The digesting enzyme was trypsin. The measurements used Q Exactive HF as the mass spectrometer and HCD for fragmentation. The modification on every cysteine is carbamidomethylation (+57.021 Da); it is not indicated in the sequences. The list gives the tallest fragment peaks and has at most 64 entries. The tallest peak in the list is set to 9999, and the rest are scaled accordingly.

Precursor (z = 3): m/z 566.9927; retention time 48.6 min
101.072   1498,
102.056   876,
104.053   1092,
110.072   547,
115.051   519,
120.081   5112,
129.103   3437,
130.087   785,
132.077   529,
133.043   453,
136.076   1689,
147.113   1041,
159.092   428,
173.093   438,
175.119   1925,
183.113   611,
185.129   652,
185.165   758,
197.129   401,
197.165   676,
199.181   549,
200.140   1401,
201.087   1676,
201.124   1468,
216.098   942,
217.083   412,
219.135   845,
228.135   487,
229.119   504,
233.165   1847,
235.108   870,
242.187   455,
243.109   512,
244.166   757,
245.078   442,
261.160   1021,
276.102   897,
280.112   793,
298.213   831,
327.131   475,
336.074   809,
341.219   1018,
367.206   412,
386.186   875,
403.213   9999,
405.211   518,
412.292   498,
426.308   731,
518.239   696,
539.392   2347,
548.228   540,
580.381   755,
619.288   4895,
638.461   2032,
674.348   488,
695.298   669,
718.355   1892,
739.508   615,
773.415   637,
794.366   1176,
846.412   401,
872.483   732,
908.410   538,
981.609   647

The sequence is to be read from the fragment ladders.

Precursor record: m/z 566.9927 | charge 3+ | neutral mass 1697.956 Da.

y series from the C-terminal end, starting value H2O + H+ (19.018):
y1 175.119: +156.101 = R
y3 403.213: +228.094 = perhaps D + L/I, or E + V, or M + P, or N + N (order unknown)
y4 518.239: +115.026 = D
y5 619.288: +101.049 = T
y6 718.355: +99.067 = V
y7 846.412: +128.057 = Q
Step from the final y ion to the whole peptide (MH+): 852.55 = a gap that this step does not resolve

b ladder, read from the N-terminal end, beginning with a proton (1.007):
b2 242.187: +241.180 = perhaps K + L/I (order unknown)
b4 426.308: +184.121 = perhaps A + L/I (order unknown)
b5 539.392: +113.084 = L/I
b6 638.461: +99.069 = V
b7 739.508: +101.047 = T
b9 981.609: +242.101 = perhaps N + Q (order unknown)

Between the cleavages of b 739.508 and y 846.412, by the precursor mass: 114.05 = N

From these steps alone: {241.180}{184.121}LVTNQVTD{228.094}R. Leu and Ile weigh the same, so both are written L.

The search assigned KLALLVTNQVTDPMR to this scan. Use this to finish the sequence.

KL accounts for the 241.180 gap (calc. 241.179).
AL accounts for the 184.121 gap (calc. 184.121).
PM accounts for the 228.094 gap (calc. 228.093).
The whole peptide comes to 1697.950 Da, against 1697.956 measured.

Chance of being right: 0.99
Fragment assignments: 101.072 -> imm(Q), 104.053 -> imm(M), 175.119 -> y1, 242.187 -> b2, 298.213 -> LAL internal, 386.186 -> y3-NH3, 403.213 -> y3, 426.308 -> b4, 518.239 -> y4, 539.392 -> b5, 619.288 -> y5, 638.461 -> b6, 718.355 -> y6, 739.508 -> b7, 846.412 -> y7, 981.609 -> b9